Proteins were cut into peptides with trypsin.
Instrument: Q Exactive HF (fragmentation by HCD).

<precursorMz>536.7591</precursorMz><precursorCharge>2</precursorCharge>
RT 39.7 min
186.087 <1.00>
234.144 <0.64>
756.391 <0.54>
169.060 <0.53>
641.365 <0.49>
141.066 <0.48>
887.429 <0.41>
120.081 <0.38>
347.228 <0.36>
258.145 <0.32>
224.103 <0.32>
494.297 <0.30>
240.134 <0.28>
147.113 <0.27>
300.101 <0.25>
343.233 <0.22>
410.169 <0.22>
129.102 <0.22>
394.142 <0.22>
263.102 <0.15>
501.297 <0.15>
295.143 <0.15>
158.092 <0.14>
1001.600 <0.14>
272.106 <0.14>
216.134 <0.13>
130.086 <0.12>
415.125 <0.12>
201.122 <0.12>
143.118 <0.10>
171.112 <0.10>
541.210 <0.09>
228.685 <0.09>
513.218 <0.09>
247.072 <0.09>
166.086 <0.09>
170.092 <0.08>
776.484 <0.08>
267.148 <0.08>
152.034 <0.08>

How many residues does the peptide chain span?
A total of 9 residues.

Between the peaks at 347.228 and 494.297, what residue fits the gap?
The difference is 147.069, which corresponds to phenylalanine (F), residue mass 147.068.

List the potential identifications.
ANMDFFLSK
Estimated confidence: very high
Not ruled out: -

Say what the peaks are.
| m/z | ion |
|---|---|
| 120.081 | F immonium |
| 129.102 | y1-H2O |
| 130.086 | y1-NH3 |
| 147.113 | y1 |
| 158.092 | a2 |
| 169.060 | b2-NH3 |
| 186.087 | b2 |
| 201.122 | internal LS |
| 216.134 | y2-H2O |
| 234.144 | y2 |
| 247.072 | internal MD |
| 263.102 | internal DF |
| 267.148 | internal FF-CO |
| 295.143 | internal FF |
| 300.101 | b3-NH3 |
| 347.228 | y3 |
| 394.142 | internal MDF |
| 410.169 | internal DFF |
| 415.125 | b4-NH3 |
| 494.297 | y4 |
| 541.210 | internal MDFF |
| 641.365 | y5 |
| 756.391 | y6 |
| 887.429 | y7 |

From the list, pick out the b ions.
b2.